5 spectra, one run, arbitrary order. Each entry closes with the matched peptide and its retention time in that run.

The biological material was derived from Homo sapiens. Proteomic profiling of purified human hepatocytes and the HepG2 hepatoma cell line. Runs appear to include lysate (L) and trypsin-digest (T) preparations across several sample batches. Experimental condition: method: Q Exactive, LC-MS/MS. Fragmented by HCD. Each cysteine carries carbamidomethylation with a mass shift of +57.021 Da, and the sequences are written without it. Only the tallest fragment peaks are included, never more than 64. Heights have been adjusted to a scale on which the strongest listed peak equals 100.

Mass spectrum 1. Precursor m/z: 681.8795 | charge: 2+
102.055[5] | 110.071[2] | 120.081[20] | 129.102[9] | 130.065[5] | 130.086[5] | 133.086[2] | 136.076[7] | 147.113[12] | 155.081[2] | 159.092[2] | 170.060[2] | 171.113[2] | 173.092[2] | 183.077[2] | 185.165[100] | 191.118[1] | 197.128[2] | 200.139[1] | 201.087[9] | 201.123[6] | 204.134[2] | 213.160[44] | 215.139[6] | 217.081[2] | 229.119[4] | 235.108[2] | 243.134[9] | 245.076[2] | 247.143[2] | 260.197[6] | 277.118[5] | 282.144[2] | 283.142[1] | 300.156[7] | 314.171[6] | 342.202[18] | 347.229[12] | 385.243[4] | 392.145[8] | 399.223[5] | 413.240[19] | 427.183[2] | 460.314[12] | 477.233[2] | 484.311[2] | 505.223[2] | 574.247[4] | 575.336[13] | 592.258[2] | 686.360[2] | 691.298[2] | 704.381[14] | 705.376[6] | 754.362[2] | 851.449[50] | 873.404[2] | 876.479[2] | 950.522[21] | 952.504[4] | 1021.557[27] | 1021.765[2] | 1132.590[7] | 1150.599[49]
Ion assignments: 147.113: y1+ +K, 260.197: y2+ +L, 347.229: y3+ +S, 460.314: y4+ +L, 575.336: y5+ +D, 704.381: y6+ +E, 851.449: y7+ +F, 950.522: y8+ +V, 1021.557: y9+ +A, 1150.599: y10+ +E, 213.160: b2+ +VI, 342.202: b3+ +E, 413.240: b4+ +A, 129.102: y1-H2O+, 130.086: y1-NH3+, 1132.590: y10-H2O+, 185.165: a2+, 385.243: a4+, 171.113: int. AV, 173.092: int. EA-CO, 183.077: int. EA-H2O, 201.087: int. EA, 201.123: int. LS, 215.139: int. IE-CO, 217.081: int. ED-CO, 229.119: int. DL, 243.134: int. IE, 245.076: int. ED, 247.143: int. VF, 277.118: int. FE, 282.144: int. EAV-H2O, 300.156: int. EAV, 314.171: int. IEA, 392.145: int. FED, 102.055: imm(E), 120.081: imm(F)
Proposed peptide: VIEAVFEDLSLK (99%)
Retention time: 160.8 min

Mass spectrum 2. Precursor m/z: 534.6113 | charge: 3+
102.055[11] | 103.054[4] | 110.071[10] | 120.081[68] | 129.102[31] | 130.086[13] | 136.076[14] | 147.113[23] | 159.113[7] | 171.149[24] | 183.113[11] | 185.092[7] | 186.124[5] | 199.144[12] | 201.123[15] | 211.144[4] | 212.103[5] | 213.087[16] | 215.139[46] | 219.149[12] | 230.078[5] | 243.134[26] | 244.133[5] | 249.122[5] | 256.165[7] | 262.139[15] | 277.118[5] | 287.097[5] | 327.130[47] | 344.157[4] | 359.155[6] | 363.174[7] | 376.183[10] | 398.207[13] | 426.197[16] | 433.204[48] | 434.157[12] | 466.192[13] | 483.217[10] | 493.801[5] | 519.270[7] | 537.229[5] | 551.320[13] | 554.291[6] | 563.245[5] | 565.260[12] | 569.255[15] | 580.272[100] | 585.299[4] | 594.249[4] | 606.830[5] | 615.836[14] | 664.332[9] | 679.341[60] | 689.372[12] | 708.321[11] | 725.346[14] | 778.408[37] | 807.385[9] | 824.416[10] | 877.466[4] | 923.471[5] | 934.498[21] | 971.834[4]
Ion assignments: 147.113: y1+ +K, 262.139: y2+ +D, 376.183: y3+ +N, 433.204: y4+ +G, 580.272: y5+ +F, 679.341: y6+ +V, 778.408: y7+ +V, 934.498: y9+ +GV, 243.134: b2+ +LE, 569.255: b5+ +PDN, 725.346: b7+ +VG, 824.416: b8+ +V, 129.102: y1-H2O+, 130.086: y1-NH3+, 359.155: y3-NH3+, 563.245: y5-NH3+, 708.321: b7-NH3+, 807.385: b8-NH3+, 215.139: a2+, 171.149: int. VV-CO, 185.092: int. PD-CO, 199.144: int. VV, 213.087: int. PD, 230.078: int. DN, 256.165: int. VGV, 287.097: int. GND, 327.130: int. PDN, 426.197: int. PDNV, 483.217: int. PDNVG, 102.055: imm(E), 120.081: imm(F)
Proposed peptide: LEPDNVGVVVFGNDK (99%)
Retention time: 111.5 min

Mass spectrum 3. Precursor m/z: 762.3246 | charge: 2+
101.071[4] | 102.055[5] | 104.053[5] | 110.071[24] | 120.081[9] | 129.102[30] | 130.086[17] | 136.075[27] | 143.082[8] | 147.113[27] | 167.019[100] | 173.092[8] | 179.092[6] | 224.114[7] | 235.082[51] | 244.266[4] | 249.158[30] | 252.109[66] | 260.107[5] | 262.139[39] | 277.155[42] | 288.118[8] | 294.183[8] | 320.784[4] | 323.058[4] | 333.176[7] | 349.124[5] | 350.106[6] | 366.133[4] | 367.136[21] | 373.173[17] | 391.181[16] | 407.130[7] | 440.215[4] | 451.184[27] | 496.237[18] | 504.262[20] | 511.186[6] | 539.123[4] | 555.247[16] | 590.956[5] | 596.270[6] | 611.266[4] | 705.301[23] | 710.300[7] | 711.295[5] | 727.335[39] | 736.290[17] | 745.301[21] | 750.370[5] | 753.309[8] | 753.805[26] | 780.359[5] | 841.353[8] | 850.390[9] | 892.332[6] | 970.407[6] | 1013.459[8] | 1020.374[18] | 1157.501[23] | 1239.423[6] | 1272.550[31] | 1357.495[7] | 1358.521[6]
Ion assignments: 147.113: y1+ +K, 262.139: y2+ +D, 391.181: y3+ +E, 504.262: y4+ +I, 850.390: y7+ +SMQ, 1013.459: y8+ +Y, 1157.501: y10+ +GS, 1272.550: y11+ +D, 705.301: y12++ +H, 252.109: b2+ +NH, 367.136: b3+ +D, 511.186: b5+ +GS, 892.332: b8+ +YSM, 1020.374: b9+ +Q, 129.102: y1-H2O+, 130.086: y1-NH3+, 373.173: y3-H2O+, 235.082: b2-NH3+, 349.124: b3-H2O+, 350.106: b3-NH3+, 407.130: b4-NH3+, 224.114: a2+, 753.309: p-H2O++, 753.805: p-NH3++, 260.107: int. MQ, 101.071: imm(Q), 102.055: imm(E), 104.053: imm(M), 110.071: imm(H), 136.075: imm(Y)
Proposed peptide: NHDGSYSMQIEDK (99%)
Retention time: 18.0 min

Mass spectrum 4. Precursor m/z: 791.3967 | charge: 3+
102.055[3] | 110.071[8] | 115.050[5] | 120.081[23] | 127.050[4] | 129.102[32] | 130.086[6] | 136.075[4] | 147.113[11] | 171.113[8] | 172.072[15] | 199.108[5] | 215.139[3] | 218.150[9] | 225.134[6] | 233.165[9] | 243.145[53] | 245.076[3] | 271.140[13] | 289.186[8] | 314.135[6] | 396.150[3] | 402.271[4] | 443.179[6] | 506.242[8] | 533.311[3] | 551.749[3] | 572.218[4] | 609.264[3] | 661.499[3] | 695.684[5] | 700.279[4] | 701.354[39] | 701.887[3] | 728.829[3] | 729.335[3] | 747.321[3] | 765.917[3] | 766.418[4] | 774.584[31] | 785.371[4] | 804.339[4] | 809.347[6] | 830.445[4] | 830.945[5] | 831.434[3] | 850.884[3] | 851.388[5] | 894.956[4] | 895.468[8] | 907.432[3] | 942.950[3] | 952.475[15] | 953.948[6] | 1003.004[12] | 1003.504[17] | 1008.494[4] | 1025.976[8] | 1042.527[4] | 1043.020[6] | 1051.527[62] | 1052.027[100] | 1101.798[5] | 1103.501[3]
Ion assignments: 147.113: y1+ +K, 218.150: y2+ +A, 289.186: y3+ +A, 402.271: y4+ +L, 533.311: y5+ +M, 701.887: y13++, 765.917: y14++ +Q, 830.445: y15++ +E, 894.956: y16++ +E, 952.475: y17++ +D, 1003.004: y18++ +T, 1051.527: y19++ +P, 115.050: b2+ +GG, 172.072: b3+ +G, 271.140: b4+ +V, 129.102: y1-H2O+, 130.086: y1-NH3+, 1042.527: y19-H2O++, 1043.020: y19-NH3++, 243.145: a4+, 314.135: int. PTD, 443.179: int. PTDE, 572.218: int. PTDEE, 700.279: int. PTDEEQ, 102.055: imm(E), 766.418: y14++ isotope, 830.945: y15++ isotope, 1003.504: y18++ isotope, 1052.027: y19++ isotope
Proposed peptide: GGGVPTDEEQATGLEREIMLAAK (99%)
Retention time: 149.5 min

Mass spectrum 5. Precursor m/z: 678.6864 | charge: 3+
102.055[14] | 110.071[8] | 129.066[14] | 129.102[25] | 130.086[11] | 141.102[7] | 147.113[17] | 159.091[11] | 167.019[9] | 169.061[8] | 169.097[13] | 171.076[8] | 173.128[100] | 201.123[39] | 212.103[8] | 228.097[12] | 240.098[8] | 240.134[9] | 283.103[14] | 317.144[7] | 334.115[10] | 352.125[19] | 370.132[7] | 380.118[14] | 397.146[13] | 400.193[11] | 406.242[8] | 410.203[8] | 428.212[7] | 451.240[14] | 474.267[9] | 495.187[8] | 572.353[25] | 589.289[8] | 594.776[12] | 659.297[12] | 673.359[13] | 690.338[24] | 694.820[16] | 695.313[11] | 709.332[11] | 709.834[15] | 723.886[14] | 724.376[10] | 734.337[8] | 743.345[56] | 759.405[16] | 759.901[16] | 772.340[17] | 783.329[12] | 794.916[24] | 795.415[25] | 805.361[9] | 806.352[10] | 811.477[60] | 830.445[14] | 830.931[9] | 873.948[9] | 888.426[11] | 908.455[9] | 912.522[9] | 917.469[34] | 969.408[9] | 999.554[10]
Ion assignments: 147.113: y1+ +K, 572.353: y5+, 811.477: y8+ +PAA, 406.242: y8++, 912.522: y9+ +T, 999.554: y10+ +S, 673.359: y14++, 723.886: y15++ +T, 759.405: y16++ +A, 794.916: y17++ +A, 830.445: y18++ +A, 873.948: y19++ +S, 917.469: y20++ +S, 201.123: b2+ +SL, 129.102: y1-H2O+, 130.086: y1-NH3+, 908.455: y20-H2O++, 428.212: b5-H2O+, 173.128: a2+, 141.102: int. PA-CO, 169.097: int. PA, 240.134: int. PAA, 317.144: int. SSAA, 759.901: y16++ isotope, 795.415: y17++ isotope
Proposed peptide: SLSSAAATGTSTSTPAAPTARK (99%)
Retention time: 19.3 min